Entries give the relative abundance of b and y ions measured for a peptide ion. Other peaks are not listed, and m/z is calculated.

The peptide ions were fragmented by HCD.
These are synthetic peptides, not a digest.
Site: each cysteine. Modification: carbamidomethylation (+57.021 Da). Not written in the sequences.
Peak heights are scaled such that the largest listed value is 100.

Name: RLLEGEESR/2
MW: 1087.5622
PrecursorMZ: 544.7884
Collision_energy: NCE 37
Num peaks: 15
175.119 32 y1
262.151 100 y2
270.192 5 b2
383.277 7 b3
391.194 16 y3
512.319 23 b4
520.236 2 y4
569.341 9 b5
577.258 27 y5
698.383 36 b6
706.300 13 y6
819.384 27 y7
827.426 46 b7
914.458 10 b8
932.468 34 y8

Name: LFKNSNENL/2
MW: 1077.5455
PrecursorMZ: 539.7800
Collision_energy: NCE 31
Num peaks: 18
132.102 43 y1
246.145 56 y2
261.160 71 b2
352.690 6 b6++
375.187 5 y3
389.255 8 b3
417.211 37 b7++
474.233 26 b8++
483.238 5 y8++
489.230 2 y4
503.298 20 b4
590.330 12 b5
690.305 5 y6
704.373 20 b6
818.400 100 y7
833.415 49 b7
947.458 28 b8
965.469 44 y8

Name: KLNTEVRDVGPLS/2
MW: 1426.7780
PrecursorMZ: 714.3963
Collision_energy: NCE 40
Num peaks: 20
106.050 5 y1
219.134 5 y2
242.186 20 b2
316.187 25 y3
356.229 5 b3
373.208 10 y4
478.762 28 b8++
486.261 3 y9++
556.807 10 b10++
605.333 10 b11++
743.405 18 y7
841.489 5 b7
842.473 63 y8
956.516 35 b8
971.516 28 y9
1055.584 5 b9
1072.563 38 y10
1112.606 38 b10
1186.606 100 y11
1299.690 50 y12

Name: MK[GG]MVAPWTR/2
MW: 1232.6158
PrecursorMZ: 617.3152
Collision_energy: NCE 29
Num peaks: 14
175.119 10 y1
276.167 3 y2
374.186 19 b2
462.246 2 y3
505.226 15 b3
551.795 14 y8++
559.299 40 y4
604.295 6 b4
630.336 44 y5
675.332 7 b5
729.404 45 y6
860.445 100 y7
958.464 2 b7
1102.583 4 y8

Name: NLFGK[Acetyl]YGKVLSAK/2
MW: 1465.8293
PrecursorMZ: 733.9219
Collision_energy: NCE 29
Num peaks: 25
147.113 16 y1
218.150 16 y2
228.134 56 b2
305.182 26 y3
375.203 46 b3
418.266 15 y4
432.224 4 b4
517.334 10 y5
518.313 9 y9++
546.824 19 y10++
602.330 10 b5
620.358 100 y11++
625.351 5 b11++
645.429 4 y6
676.900 17 y12++
702.451 29 y7
765.393 4 b6
865.514 44 y8
1035.620 14 y9
1049.578 9 b9
1092.641 64 y10
1162.662 8 b10
1239.710 46 y11
1249.694 6 b11
1320.731 2 b12

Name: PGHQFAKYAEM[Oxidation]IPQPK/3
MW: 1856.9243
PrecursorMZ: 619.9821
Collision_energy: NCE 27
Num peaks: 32
147.113 35 y1
244.166 100 y2
292.140 26 b3
319.656 3 b6++
383.703 9 b7++
420.199 21 b4
429.723 3 y7++
465.235 24 b8++
469.277 76 y4
500.754 21 b9++
546.773 9 y9++
565.275 18 b10++
567.267 9 b5
582.361 21 y5
610.821 21 y10++
638.305 29 b6
638.793 32 b11++
646.339 15 y11++
695.335 50 b12++
719.874 24 y12++
729.396 18 y6
743.861 9 b13++
766.399 15 b7
783.903 24 y13++
807.890 32 b14++
852.432 6 y14++
856.417 6 b15++
858.439 24 y7
880.943 18 y15++
929.463 32 b8
1000.500 6 b9
1092.539 15 y9

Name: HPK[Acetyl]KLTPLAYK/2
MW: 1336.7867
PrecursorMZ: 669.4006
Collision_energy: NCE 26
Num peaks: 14
147.113 8 y1
235.119 17 b2
310.176 13 y2
381.213 6 y3
514.816 2 b9++
552.345 5 y9++
591.350 6 y5
596.348 10 b10++
600.871 100 y10++
805.482 2 y7
933.577 5 y8
1028.625 7 b9
1103.682 13 y9
1200.735 10 y10

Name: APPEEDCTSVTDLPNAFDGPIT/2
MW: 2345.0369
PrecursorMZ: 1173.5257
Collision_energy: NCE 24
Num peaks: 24
330.202 15 y3
387.224 18 y4
502.251 17 y5
524.235 3 b5
639.262 3 b6
649.319 14 y6
720.356 7 y7
799.293 3 b7
834.399 2 y8
900.340 7 b8
931.452 100 y9
987.372 8 b9
1044.536 19 y10
1086.441 38 b10
1159.563 4 y11
1187.489 9 b11
1260.611 19 y12
1302.515 22 b12
1415.599 82 b13
1446.711 3 y14
1626.695 3 b15
1697.732 5 b16
1844.801 7 b17
1959.828 5 b18

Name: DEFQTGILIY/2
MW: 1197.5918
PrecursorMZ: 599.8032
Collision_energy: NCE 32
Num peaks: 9
182.081 100 y1
245.077 24 b2
295.165 28 y2
392.145 10 b3
520.204 5 b4
621.251 7 b5
678.273 22 b6
791.357 35 b7
904.441 12 b8

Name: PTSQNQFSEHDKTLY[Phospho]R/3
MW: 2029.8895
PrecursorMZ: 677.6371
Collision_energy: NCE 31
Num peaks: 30
175.119 9 y1
199.108 23 b2
286.140 3 b3
414.198 4 b4
418.149 5 y2
438.205 3 y6++
506.734 16 y7++
528.241 3 b5
531.233 6 y3
571.255 2 y8++
578.755 3 b10++
614.772 13 y9++
632.280 21 y4
636.268 7 b11++
656.300 4 b6
688.306 19 y10++
700.315 4 b12++
752.335 3 y11++
760.375 22 y5
807.381 1 b14++
809.357 33 y12++
873.386 3 y13++
875.402 19 y6
916.902 100 y14++
967.426 67 y15++
1012.461 9 y7
1019.443 3 b9
1141.504 3 y8
1228.536 7 y9
1375.604 5 y10

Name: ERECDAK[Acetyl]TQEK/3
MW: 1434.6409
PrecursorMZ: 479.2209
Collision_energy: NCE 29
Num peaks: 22
147.113 8 y1
253.134 4 y4++
276.155 16 y2
286.151 3 b2
288.116 1 b4++
338.187 12 y5++
345.629 5 b5++
373.706 6 y6++
381.148 2 b6++
404.214 11 y3
415.194 4 b3
466.201 7 b7++
505.262 100 y4
516.724 2 b8++
575.224 6 b4
653.806 3 y10++
675.367 57 y5
690.251 54 b5
746.404 12 y6
761.288 23 b6
861.431 4 y7
931.394 5 b7

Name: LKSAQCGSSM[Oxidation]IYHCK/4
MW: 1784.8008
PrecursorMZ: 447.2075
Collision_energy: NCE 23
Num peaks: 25
147.113 4 y1
242.186 9 b2
264.661 13 b5++
307.143 9 y2
329.218 2 b3
344.676 9 b6++
347.821 2 y8+++
420.172 15 y10+++
434.196 6 y6++
444.202 15 y3
462.858 6 y11+++
477.712 19 y7++
515.548 9 y13+++
521.228 34 y8++
528.314 9 b5
533.736 2 b10++
547.239 4 b14+++
549.739 100 y9++
558.246 77 y14+++
590.278 11 b11++
607.266 13 y4
629.754 70 y10++
693.784 4 y11++
720.350 6 y5
1041.449 2 y8

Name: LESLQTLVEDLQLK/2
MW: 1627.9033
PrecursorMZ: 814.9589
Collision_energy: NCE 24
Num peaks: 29
147.113 10 y1
243.134 45 b2
260.197 14 y2
330.166 37 b3
388.255 13 y3
443.250 14 b4
501.340 13 y4
571.309 24 b5
593.838 9 y10++
616.366 21 y5
650.380 4 y11++
672.356 17 b6
693.896 9 y12++
745.409 66 y6
758.417 3 y13++
785.440 14 b7
844.477 100 y7
884.509 9 b8
957.562 55 y8
1013.551 4 b9
1058.609 97 y9
1128.578 4 b10
1186.668 55 y10
1241.662 3 b11
1299.752 11 y11
1369.721 6 b12
1386.784 33 y12
1482.805 2 b13
1515.826 1 y13